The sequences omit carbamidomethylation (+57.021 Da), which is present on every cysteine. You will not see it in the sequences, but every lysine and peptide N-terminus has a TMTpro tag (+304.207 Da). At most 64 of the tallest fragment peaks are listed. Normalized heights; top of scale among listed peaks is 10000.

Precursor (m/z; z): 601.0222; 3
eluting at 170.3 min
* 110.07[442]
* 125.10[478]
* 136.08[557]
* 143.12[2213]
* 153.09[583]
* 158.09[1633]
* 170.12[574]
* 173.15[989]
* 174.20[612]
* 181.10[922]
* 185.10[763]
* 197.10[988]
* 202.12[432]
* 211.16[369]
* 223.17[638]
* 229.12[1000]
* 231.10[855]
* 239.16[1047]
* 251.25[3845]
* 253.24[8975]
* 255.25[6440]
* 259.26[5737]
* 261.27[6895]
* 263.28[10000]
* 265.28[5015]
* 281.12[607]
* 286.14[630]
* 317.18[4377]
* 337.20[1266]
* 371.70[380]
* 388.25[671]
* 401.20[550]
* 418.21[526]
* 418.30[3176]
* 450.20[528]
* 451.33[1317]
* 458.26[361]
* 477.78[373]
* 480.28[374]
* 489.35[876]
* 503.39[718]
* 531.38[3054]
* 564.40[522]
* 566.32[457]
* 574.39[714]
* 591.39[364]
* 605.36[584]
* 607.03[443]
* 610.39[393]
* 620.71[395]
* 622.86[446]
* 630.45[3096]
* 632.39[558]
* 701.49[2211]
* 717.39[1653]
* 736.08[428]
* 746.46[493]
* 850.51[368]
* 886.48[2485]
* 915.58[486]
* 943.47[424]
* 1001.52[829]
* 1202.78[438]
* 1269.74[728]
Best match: LLVAVDGINALWGR
Assignment confidence: almost certain
Mods: only the fixed ones
Monoisotopic mass: 1800.0582 Da
Explained intensity: 19%
Measured neutral mass: 1800.045 Da
Marked peaks:
| m/z | ion |
|---|---|
| 158.09 | y1-NH3 |
| 401.20 | y3-NH3 |
| 418.21 | y3 |
| 418.30 | b1 |
| 503.39 | a2 |
| 531.38 | b2 |
| 630.45 | b3 |
| 701.49 | b4 |
| 886.48 | y8 |
| 915.58 | b6 |
| 1001.52 | y9 |

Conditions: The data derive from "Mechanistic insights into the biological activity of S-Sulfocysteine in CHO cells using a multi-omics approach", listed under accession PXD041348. The sample analysed here came from Cricetulus griseus. Recorded for this sample: run type: fraction series; strain: CHO-K1 GS; material: cells; extract: tryptic peptides, high pH reversed-phase fraction; fraction: fraction 4. The proteins underwent trypsin digestion. Spectrometer: timsTOF Pro.